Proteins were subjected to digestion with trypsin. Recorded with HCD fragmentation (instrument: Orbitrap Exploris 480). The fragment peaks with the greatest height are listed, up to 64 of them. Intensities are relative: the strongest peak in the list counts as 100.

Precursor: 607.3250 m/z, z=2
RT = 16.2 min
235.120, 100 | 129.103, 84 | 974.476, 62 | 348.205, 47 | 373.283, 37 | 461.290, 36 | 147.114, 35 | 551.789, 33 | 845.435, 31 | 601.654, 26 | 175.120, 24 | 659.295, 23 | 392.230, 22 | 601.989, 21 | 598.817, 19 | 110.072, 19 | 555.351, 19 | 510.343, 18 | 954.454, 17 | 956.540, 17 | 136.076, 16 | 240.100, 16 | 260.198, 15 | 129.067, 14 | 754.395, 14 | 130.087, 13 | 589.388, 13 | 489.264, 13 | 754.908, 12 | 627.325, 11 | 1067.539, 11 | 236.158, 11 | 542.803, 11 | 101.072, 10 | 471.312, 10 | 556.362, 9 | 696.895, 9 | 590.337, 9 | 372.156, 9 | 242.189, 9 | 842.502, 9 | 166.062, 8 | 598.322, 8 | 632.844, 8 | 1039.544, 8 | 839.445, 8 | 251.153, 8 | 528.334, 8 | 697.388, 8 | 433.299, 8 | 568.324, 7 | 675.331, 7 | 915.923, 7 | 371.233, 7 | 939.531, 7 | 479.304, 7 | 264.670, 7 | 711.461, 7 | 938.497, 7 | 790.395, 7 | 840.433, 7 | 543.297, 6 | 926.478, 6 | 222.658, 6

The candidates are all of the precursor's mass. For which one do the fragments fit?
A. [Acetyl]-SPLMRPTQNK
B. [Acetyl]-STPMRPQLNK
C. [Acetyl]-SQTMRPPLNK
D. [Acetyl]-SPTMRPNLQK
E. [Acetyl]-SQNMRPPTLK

It's E: [Acetyl]-SQNMRPPTLK. Matched fragment ions of the b and y series: 4 for A, 3 for B, 4 for C, 3 for D and 11 for E.

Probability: 99%
Marked peaks: 101.07 is imm(Q), 129.10 is y1-H2O, 130.09 is y1-NH3, 147.11 is y1, 240.10 is b2-H2O, 242.19 is y2-H2O, 260.20 is y2, 372.16 is b3, 542.80 is y9^2, 555.35 is y5, 598.32 is parent-H2O^2, 598.82 is parent-NH3^2, 659.30 is b5, 711.46 is y6, 842.50 is y7, 954.45 is b8, 956.54 is y8, 1039.54 is a9, 1067.54 is b9